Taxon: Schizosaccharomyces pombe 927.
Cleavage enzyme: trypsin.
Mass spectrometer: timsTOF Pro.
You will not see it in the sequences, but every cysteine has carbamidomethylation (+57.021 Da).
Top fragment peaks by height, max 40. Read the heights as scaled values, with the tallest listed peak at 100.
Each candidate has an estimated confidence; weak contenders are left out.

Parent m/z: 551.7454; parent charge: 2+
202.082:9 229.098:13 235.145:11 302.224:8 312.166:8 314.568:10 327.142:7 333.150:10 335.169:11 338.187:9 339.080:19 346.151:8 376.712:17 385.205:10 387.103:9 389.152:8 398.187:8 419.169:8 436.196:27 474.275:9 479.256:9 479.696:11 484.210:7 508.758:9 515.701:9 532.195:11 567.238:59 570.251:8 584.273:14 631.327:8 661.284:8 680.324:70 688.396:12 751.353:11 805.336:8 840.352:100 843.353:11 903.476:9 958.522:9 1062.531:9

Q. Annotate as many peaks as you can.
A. a(2) 235.145; y(3)-NH3 419.169; y(3) 436.196; y(4) 567.238; y(5) 680.324; y(6) 840.352

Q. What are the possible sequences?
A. VYCLMTCR - confident